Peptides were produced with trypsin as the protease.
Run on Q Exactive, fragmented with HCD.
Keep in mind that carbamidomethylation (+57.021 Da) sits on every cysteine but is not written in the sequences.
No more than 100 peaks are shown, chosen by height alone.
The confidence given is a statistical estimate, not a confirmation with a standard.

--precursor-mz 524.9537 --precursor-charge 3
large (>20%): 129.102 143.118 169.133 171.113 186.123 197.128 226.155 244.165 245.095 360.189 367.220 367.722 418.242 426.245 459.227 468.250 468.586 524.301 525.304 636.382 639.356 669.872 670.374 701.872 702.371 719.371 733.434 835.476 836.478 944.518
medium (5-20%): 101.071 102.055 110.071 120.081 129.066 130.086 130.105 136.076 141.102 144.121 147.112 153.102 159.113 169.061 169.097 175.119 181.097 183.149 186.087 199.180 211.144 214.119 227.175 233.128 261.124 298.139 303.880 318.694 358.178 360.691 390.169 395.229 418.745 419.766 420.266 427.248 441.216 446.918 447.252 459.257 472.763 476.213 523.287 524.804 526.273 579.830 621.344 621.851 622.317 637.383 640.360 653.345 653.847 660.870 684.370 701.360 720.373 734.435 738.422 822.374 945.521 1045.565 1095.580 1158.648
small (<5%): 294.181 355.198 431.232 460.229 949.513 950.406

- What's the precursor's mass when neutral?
  The neutral mass is 1571.839 Da, from (m/z − 1.00728) × 3.

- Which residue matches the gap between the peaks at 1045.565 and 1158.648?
  The spacing of 113.083 matches leucine or isoleucine (L/I), whose residue mass is 113.084.

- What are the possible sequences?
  {"AVPM(ox)LTPKPYSQPK": "99%"}

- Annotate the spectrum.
  101.071,imm. Q
129.102,y1-H2O
130.086,y1-NH3
130.105,y1-H2O isotope
136.076,imm. Y
143.118,a2
144.121,a2 isotope
147.112,y1
153.102,b2-H2O
171.113,b2
226.155,y2-H2O
244.165,y2
355.198,y3-NH3
358.178,internal PM(ox)L
360.189,y6++
360.691,y6++ isotope
459.227,internal PM(ox)LT
459.257,y4
460.229,internal PM(ox)LT isotope
468.250,y12+++
468.586,y12+++ isotope
472.763,y8++
476.213,internal PYSQ
523.287,y9++
579.830,y10++
621.344,y11-CH4SO++
621.851,y11-CH4SO++ isotope
622.317,y5
653.345,y11++
653.847,y11++ isotope
669.872,y12-CH4SO++
670.374,y12-CH4SO++ isotope
684.370,internal PM(ox)LTPK
701.360,y6-H2O
701.872,y12++
702.371,y12++ isotope
719.371,y6
720.373,y6 isotope
944.518,y8
945.521,y8 isotope
1045.565,y9
1158.648,y10
Probable second peptide in the scan: VSEPPLPPGR, 2+, precursor 524.79. Ions: y1 175.119, y4 426.245, y6 636.382, y7 733.434, y9 949.513